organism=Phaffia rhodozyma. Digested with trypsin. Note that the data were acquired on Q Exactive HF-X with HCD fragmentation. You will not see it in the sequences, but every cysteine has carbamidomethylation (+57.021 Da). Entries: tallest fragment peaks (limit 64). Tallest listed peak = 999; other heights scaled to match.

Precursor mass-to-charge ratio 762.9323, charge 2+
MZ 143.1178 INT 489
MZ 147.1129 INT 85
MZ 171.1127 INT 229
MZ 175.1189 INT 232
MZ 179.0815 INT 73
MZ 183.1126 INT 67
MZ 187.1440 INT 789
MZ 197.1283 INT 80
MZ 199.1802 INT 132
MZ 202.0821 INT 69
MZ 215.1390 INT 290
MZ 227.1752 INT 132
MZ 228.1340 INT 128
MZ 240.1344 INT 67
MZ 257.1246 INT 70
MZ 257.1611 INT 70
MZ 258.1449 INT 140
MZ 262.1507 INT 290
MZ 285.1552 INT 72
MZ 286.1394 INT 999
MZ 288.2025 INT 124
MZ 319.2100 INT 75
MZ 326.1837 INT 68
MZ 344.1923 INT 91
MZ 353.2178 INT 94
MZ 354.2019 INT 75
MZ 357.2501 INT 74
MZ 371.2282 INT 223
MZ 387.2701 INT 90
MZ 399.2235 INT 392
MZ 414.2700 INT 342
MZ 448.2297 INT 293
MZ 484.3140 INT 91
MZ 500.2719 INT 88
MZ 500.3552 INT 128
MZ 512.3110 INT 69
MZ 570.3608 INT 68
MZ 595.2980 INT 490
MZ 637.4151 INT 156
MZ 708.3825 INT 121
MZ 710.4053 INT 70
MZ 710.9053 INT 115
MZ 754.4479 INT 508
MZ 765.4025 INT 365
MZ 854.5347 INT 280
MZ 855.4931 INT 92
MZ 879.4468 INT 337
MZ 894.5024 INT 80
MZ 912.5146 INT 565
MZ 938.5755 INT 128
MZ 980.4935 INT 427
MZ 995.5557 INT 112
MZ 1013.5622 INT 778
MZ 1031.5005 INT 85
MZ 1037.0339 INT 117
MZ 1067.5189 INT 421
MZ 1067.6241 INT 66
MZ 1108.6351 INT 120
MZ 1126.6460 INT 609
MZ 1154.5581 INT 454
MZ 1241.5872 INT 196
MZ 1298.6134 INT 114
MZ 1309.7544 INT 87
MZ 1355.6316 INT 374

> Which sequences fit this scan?
GDLILTGTPSGVGPIK, probability 98%

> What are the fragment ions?
147.1129 y1; 357.2501 y3; 414.2700 y4; 570.3608 y6; 754.4479 y8; 855.4931 y9; 912.5146 y10; 1013.5622 y11; 1126.6460 y12; 286.1394 b3; 399.2235 b4; 512.3110 b5; 894.5024 y10-18; 995.5557 y11-18; 1108.6351 y12-18; 258.1449 a3; 371.2282 a4; 484.3140 a5
Looks chimeric with: GLGGSSSTNGLFWSR (2+), giving 171.1127 b2; 175.1189 y1; 228.1340 b3; 262.1507 y2; 285.1552 b4; 448.2297 y3; 595.2980 y4; 708.3825 y5; 765.4025 y6; 879.4468 y7; 980.4935 y8; 1154.5581 y10; 1241.5872 y11; 1298.6134 y12; 1355.6316 y13